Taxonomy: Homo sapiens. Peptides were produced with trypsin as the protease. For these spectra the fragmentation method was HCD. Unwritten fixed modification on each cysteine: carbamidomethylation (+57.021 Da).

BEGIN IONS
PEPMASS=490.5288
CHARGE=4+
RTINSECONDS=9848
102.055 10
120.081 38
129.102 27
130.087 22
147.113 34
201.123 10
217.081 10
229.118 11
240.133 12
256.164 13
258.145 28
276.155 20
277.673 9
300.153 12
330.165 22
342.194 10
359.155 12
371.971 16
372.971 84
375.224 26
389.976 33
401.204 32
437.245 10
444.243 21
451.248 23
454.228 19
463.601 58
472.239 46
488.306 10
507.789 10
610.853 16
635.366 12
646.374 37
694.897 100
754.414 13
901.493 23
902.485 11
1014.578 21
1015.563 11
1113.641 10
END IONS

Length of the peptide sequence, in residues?
19 residues long.

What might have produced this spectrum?
TDLAAVPASRGITAFIVEK
Reliability: 99%
Next best: nothing close

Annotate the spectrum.
ion	m/z
immonium E	102.06
immonium F	120.08
y1-H2O	129.10
y1-NH3	130.09
y1	147.11
int(DL-CO)	201.12
b2	217.08
int(DL)	229.12
int(LAA)	256.16
y2-H2O	258.15
y2	276.16
int(DLA)	300.15
b3	330.17
y3	375.22
b4	401.20
a5	444.24
b5-H2O	454.23
y13^3	463.60
b5	472.24
y4	488.31
y11^2	610.85
y12^2	646.37
y13^2	694.90

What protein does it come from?
Isovaleryl-CoA dehydrogenase, mitochondrial (IVD, P26440), residues 214 to 232.

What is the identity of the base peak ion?
m/z 694.897 is identified as y13^2, representing the last 13 residues (PASRGITAFIVEK), charge 2+.

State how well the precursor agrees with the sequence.
The error is +1.2 ppm relative to the theoretical m/z of 490.5282.

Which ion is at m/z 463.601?
You are looking at y13^3 at m/z 463.601, which corresponds to the last 13 residues (PASRGITAFIVEK), charge 3+.